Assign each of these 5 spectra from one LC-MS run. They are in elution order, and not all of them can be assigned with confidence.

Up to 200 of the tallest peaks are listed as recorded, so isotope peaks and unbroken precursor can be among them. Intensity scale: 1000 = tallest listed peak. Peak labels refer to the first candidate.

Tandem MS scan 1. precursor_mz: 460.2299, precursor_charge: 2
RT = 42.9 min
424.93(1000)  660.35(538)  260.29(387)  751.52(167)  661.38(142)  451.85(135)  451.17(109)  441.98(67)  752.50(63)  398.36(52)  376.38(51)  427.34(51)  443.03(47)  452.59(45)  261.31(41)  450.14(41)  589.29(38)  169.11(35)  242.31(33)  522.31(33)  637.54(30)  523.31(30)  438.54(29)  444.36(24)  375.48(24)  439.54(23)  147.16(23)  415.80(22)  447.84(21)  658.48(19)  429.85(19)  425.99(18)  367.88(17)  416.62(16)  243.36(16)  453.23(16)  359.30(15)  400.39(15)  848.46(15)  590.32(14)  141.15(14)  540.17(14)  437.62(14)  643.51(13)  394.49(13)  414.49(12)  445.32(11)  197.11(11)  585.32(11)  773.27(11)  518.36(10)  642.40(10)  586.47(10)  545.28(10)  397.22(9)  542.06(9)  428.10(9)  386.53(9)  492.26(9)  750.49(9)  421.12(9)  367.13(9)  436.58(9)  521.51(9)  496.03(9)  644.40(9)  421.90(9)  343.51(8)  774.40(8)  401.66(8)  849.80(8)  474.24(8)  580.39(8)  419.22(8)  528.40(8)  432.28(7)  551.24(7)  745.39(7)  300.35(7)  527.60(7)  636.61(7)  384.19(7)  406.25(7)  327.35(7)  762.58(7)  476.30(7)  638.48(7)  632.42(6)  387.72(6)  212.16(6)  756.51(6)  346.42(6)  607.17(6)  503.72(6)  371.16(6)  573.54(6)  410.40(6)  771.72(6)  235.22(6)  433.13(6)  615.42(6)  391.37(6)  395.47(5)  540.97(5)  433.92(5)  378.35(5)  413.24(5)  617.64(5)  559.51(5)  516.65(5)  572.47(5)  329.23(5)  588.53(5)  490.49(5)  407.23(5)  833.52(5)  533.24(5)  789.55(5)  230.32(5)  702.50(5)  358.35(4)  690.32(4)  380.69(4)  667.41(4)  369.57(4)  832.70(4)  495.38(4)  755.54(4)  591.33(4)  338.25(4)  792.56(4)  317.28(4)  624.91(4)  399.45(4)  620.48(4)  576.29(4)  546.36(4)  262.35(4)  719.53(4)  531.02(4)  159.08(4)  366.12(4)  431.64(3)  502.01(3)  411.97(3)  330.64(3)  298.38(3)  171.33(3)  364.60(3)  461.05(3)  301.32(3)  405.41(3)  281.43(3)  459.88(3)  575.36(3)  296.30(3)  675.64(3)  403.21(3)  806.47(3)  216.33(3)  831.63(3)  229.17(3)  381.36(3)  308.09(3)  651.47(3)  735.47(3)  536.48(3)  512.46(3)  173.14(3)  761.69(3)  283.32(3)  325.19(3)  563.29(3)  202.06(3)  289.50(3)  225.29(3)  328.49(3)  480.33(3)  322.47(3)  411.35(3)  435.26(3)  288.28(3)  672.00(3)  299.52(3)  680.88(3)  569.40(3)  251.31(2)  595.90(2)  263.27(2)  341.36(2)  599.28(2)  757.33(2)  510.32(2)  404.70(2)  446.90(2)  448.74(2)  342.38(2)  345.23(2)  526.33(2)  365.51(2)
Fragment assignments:
147.16,y1 +K
260.29,y2 +L
375.48,y3 +N[Deamidated]
522.31,y4 +F
637.54,y5 +D
751.52,y6 +N
376.38,y6++
424.93,y7++ +P
169.11,b2 +AP
398.36,b4 +ND
660.35,b6 +FN[Deamidated]
242.31,y2-H2O
451.17,prec-H2O++
399.45,b4 M+1
638.48,y5 M+1
661.38,b6 M+1
752.50,y6 M+1
Candidates:
  APNDFN[Deamidated]LK - 0.99
PTMs: deamidation on N6
Theoretical neutral mass: 918.4447 Da
Backbone bonds with an ion: 7 of 7

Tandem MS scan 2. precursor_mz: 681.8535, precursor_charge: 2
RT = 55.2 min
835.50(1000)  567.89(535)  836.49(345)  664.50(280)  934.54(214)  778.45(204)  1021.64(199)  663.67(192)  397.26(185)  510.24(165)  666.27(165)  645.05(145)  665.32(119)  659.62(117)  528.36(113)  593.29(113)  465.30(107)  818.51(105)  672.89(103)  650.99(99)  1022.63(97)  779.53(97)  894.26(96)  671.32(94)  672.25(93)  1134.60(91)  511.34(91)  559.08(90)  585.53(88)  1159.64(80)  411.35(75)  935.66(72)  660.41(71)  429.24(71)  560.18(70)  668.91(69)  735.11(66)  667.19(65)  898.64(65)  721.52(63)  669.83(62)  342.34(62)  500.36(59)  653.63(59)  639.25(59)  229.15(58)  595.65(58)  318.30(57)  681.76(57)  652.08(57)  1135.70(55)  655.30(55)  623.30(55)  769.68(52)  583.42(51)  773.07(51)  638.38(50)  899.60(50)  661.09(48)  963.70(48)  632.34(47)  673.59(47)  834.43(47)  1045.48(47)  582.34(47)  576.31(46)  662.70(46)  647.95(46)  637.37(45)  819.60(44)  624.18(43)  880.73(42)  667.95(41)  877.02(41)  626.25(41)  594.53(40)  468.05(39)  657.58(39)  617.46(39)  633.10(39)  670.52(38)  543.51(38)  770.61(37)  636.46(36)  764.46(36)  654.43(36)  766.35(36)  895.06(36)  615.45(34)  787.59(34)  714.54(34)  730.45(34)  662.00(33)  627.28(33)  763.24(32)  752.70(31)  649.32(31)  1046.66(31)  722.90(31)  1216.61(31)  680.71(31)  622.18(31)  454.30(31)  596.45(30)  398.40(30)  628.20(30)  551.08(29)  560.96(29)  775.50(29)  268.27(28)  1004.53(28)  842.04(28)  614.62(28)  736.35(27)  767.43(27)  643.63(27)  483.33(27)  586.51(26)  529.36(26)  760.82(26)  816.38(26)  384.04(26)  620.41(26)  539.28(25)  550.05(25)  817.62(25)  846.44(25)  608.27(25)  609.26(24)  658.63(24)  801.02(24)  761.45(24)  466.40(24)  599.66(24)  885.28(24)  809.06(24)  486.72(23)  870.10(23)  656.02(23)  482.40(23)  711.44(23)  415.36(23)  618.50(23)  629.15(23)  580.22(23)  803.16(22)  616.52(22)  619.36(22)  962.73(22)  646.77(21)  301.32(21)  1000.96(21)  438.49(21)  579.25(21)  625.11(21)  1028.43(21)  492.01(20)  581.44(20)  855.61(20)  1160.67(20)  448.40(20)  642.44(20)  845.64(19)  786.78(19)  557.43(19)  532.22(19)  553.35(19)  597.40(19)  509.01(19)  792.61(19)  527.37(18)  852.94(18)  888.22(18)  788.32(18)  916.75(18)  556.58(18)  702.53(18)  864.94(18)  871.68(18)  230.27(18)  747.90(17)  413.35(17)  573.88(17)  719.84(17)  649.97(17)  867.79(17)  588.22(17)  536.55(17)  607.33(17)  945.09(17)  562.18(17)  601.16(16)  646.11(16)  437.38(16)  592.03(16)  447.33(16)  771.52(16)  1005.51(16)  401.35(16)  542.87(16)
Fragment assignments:
318.30,y3 +NGK
465.30,y4 +F
593.29,y5 +Q
778.45,y7 +GQ
835.50,y8 +G
934.54,y9 +V
1021.64,y10 +S
1134.60,y11 +L
567.89,y11++
229.15,b2 +VE
342.34,b3 +L
429.24,b4 +S
528.36,b5 +V
585.53,b6 +G
1159.64,b11
1216.61,b12 +G
761.45,y7-NH3
818.51,y8-NH3
559.08,y11-H2O++
411.35,b4-H2O
510.24,b5-H2O
500.36,a5
672.89,prec-H2O++
466.40,y4 M+1
529.36,b5 M+1
586.51,b6 M+1
779.53,y7 M+1
819.60,y8-NH3 M+1
836.49,y8 M+1
935.66,y9 M+1
1022.63,y10 M+1
1135.70,y11 M+1
1160.67,b11 M+1
Candidates:
  VELSVGGQQFNGK - 0.99
PTMs: none
Theoretical neutral mass: 1361.6939 Da
Backbone bonds with an ion: 10 of 12

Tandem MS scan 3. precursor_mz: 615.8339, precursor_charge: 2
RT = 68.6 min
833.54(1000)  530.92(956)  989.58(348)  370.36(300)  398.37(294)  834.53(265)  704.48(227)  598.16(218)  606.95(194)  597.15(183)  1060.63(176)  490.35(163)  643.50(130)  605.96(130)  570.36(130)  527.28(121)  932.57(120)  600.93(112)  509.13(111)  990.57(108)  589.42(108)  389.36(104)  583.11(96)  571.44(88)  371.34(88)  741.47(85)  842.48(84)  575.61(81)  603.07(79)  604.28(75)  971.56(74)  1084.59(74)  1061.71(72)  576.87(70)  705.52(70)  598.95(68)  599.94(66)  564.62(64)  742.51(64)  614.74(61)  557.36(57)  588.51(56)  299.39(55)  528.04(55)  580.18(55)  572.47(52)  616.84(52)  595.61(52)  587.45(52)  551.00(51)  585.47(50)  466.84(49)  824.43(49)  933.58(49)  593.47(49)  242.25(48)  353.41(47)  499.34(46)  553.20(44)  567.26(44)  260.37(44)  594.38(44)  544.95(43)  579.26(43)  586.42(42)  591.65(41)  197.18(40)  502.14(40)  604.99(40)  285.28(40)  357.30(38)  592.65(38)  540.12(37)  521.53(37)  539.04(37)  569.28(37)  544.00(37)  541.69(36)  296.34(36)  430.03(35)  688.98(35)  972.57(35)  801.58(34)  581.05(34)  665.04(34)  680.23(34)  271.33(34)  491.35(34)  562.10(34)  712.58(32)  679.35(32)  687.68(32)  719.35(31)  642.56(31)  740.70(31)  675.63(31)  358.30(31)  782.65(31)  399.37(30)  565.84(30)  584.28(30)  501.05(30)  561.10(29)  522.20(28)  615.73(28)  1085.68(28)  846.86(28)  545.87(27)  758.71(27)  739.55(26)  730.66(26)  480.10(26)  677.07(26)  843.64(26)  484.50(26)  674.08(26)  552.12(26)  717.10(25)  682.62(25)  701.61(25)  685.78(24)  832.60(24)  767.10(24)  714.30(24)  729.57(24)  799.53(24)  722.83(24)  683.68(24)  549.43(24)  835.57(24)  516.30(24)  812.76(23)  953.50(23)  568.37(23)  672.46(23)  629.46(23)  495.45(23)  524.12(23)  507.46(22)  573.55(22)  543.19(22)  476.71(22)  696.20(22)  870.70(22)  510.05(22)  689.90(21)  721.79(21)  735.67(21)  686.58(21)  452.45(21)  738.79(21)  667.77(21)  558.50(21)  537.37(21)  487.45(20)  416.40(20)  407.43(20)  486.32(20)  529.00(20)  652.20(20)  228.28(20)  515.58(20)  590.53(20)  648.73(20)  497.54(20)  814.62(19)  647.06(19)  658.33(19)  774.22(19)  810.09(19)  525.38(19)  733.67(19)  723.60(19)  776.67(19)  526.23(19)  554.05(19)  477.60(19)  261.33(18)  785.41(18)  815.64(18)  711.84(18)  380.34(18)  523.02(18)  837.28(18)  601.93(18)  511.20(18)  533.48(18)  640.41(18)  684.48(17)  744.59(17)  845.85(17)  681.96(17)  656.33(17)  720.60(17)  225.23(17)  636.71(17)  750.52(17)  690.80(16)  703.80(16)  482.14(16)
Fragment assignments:
260.37,y2 +LK
389.36,y3 +E
490.35,y4 +T
589.42,y5 +V
704.48,y6 +N[Deamidated]
833.54,y7 +E
932.57,y8 +V
989.58,y9 +G
1060.63,y10 +A
530.92,y10++
398.37,b5
527.28,b6 +E
741.47,b8 +N[Deamidated]V
842.48,b9 +T
1084.59,b11 +EL
953.50,b10-H2O
370.36,a5
606.95,prec-H2O++
399.37,b5 M+1
491.35,y4 M+1
590.53,y5 M+1
705.52,y6 M+1
834.53,y7 M+1
843.64,b9 M+1
933.58,y8 M+1
990.57,y9 M+1
1061.71,y10 M+1
1085.68,b11 M+1
Candidates:
  GLAGVEN[Deamidated]VTELK - 0.99
PTMs: deamidation on N7
Theoretical neutral mass: 1229.6503 Da
Backbone bonds with an ion: 10 of 11

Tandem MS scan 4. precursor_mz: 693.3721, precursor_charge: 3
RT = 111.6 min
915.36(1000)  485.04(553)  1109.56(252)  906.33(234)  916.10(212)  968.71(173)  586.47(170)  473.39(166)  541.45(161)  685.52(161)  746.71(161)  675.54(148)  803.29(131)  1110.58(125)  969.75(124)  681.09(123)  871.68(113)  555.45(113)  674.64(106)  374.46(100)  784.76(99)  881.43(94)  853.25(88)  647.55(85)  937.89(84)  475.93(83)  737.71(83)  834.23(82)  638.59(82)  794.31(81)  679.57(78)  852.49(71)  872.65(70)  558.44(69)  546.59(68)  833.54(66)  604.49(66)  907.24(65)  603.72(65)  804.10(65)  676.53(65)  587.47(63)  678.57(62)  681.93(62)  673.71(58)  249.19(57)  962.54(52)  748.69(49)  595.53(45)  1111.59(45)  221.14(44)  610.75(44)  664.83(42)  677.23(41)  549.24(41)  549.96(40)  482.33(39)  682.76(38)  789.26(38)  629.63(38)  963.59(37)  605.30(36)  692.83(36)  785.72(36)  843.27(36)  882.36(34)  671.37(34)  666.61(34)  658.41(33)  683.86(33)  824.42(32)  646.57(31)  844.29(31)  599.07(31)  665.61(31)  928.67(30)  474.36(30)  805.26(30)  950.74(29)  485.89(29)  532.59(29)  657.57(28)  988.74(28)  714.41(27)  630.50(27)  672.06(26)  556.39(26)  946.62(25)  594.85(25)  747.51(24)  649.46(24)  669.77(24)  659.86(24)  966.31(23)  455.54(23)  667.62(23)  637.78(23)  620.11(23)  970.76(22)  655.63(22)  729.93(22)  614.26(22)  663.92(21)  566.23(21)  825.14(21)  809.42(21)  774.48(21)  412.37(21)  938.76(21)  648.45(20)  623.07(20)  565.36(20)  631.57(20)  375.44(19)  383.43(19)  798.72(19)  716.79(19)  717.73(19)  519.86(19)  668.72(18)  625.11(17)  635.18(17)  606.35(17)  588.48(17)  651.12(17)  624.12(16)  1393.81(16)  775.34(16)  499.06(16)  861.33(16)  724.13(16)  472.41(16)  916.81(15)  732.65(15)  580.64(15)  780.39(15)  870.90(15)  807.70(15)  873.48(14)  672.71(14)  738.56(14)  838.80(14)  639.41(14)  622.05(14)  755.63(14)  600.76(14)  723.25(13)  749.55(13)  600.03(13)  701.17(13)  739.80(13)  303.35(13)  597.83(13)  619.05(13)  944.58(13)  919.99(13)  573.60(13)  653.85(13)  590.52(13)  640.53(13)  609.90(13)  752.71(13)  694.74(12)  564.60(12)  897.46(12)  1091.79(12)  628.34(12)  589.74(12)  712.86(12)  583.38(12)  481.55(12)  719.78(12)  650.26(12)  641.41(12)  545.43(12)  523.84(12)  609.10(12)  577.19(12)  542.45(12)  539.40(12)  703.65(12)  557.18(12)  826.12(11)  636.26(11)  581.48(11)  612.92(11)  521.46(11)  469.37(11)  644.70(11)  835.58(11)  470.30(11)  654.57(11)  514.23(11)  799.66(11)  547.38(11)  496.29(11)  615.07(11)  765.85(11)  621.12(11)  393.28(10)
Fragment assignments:
374.46,y4
473.39,y5 +V
586.47,y6 +L
685.52,y7 +V
784.76,y8 +V
871.68,y9 +S
968.71,y10 +P
485.04,y10++
558.44,y11++ +F
834.23,y16++
915.36,y17++ +Y
249.19,b2 +TF
412.37,b3 +Y
803.29,b14++
853.25,b15++ +V
881.43,b16++ +G
937.89,b17++ +L
475.93,y10-H2O++
375.44,y4 M+1
474.36,y5 M+1
587.47,y6 M+1
785.72,y8 M+1
872.65,y9 M+1
969.75,y10 M+1
Candidates:
  TFYGLHQ[Deamidated]DFPSVVLVGLGK - 0.70
  TFYGLHQDFPSVVLVGLGK via the M+1 peak - 0.15

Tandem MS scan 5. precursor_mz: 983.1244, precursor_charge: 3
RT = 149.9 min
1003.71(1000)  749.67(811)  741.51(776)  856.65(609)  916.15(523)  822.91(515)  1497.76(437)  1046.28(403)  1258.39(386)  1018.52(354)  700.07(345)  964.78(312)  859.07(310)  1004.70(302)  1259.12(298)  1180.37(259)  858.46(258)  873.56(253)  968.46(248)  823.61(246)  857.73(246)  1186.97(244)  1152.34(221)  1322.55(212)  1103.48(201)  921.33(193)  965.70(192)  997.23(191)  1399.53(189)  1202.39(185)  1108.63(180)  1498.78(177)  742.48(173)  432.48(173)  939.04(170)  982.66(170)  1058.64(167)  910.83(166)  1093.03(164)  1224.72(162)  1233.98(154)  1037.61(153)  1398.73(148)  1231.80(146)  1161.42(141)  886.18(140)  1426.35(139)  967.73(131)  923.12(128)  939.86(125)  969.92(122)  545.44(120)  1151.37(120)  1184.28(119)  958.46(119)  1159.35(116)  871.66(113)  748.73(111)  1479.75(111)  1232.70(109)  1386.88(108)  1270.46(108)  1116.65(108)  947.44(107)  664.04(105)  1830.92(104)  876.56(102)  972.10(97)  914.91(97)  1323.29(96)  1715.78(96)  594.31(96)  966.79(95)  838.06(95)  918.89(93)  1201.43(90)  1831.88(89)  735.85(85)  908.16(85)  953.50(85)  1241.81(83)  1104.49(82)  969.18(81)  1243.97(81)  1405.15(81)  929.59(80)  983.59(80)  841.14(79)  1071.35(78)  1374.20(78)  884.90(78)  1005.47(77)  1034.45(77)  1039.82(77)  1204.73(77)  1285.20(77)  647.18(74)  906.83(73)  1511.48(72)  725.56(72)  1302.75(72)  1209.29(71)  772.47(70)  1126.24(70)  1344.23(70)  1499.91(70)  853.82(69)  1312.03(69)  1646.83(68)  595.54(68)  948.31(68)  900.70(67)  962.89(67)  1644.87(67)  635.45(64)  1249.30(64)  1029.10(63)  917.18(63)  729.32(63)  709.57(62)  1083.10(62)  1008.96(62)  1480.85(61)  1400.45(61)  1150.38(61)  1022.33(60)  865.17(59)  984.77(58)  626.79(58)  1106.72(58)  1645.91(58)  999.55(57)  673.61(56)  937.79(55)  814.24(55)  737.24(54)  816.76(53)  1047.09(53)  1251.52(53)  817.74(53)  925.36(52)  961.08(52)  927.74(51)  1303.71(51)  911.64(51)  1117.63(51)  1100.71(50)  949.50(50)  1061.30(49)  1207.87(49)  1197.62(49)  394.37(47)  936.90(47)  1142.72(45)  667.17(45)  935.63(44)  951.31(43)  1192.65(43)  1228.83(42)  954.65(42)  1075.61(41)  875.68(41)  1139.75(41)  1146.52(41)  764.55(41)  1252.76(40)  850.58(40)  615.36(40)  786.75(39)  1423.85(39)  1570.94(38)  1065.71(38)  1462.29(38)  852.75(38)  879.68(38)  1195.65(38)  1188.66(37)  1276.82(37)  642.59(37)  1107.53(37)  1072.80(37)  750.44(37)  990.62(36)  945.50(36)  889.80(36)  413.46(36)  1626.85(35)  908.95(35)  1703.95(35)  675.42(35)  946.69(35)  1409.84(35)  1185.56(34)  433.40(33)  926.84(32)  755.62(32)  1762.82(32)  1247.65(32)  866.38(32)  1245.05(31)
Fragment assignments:
432.48,y3 +QER
545.44,y4 +I
741.51,y6 +PV
856.65,y7 +D
1003.71,y8 +F
1116.65,y9 +L
1231.80,y10 +D
1302.75,y11 +A
921.33,y15++
1186.97,y20++
876.56,b9
1106.72,b11 +ET
1398.73,b13 +YE
700.07,b13++
1497.76,b14 +V
749.67,b14++
1644.87,b15 +F
822.91,b15++
1715.78,b16 +A
1830.92,b17 +D
916.15,b17++
1046.28,b19++ +LF
1103.48,b20++ +D
1152.34,b21++ +P
1258.39,b23++ +VI
1322.55,b24++ +Q
1386.88,b25++ +E
1479.75,b14-H2O
858.46,b16++ or b9-H2O
433.40,y3 M+1
742.48,y6 M+1
857.73,y7 M+1
1004.70,y8 M+1
1107.53,b11 M+1
1117.63,y9 M+1
1232.70,y10 M+1
1303.71,y11 M+1
1480.85,b14-H2O M+1
1498.78,b14 M+1
1645.91,b15 M+1
1831.88,b17 M+1
Candidates:
  TVGM[Oxidation]VAGDEETYEVFADLFDPVIQER via the M+1 peak - 0.55

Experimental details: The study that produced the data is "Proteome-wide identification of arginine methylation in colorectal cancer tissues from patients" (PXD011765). Material from Homo sapiens was analysed. Pooled tumour tissue lysed in urea, reduced, alkylated, trypsin digested, C18 desalted; PTMScan MMA or ADMA motif antibody enrichment; nanoLC C18 120-min gradient, LTQ Orbitrap Velos top-20 data-dependent CID. The sample: material: colon tumour tissue, pooled from 10 patients; clinical group: colorectal cancer stage II and III. The digest was prepared with trypsin. Recorded with CID fragmentation (instrument: LTQ Orbitrap Velos). MS2 resolution: low (0.5 m/z tolerance).